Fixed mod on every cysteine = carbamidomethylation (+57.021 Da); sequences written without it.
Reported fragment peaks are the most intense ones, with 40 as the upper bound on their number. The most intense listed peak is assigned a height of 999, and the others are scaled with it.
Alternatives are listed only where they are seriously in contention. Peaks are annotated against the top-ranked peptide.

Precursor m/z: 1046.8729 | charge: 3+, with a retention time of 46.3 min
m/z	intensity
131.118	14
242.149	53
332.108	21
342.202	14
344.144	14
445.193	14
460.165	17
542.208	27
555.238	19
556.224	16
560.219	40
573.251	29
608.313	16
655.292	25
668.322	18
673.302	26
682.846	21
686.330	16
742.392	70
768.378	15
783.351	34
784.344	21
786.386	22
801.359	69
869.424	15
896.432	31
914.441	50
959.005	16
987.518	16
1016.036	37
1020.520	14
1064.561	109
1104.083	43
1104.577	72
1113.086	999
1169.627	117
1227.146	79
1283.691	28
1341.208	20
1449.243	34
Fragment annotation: {"y6": 608.31, "y10": 1020.52, "y13^2 +STR": 682.85, "y18^2": 959.01, "y19^2 +G": 987.52, "y20^2 +G": 1016.04, "y21^2 +P": 1064.56, "y22^2 +P": 1113.09, "y23^2 +L": 1169.63, "y24^2 +D": 1227.15, "y25^2 +L": 1283.69, "y26^2 +D": 1341.21, "y28^2 +SE": 1449.24, "b2 +LQ": 242.15, "b5 +SED": 573.25, "b6 +L": 686.33, "b7 +D": 801.36, "b8 +L": 914.44, "y22-H2O^2": 1104.08, "y22-NH3^2": 1104.58, "b5-H2O": 555.24, "b5-NH3": 556.22, "b6-H2O": 668.32, "b7-H2O": 783.35, "b7-NH3": 784.34, "b8-H2O": 896.43, "int(SED)": 332.11, "int(LDL)": 342.20, "int(DLD)": 344.14, "int(SEDL)": 445.19, "int(QSED)": 460.17}
Leading candidate: LQSEDLDLPPGGPTQIISTRPSVEAFGGTR, 90%
Modified residues: none | Calculated mass: 3137.5993 Da | Precursor error: -0.8 ppm | Share of listed intensity explained: 89% | Cleavages seen: 13 of 29 | Protein match: Endonuclease/exonuclease/phosphatase family domain-containing protein 1 (EEPD1, Q7L9B9) | Taxon: Homo sapiens | Measured neutral mass: 3137.597 Da | Residues whose order the peaks leave open: L1-Q2, S3-E4, P13-I17, S18-R20, P21-E24, A25-R30

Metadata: Sampled organism(s): Homo sapiens. Precursors were fragmented using HCD.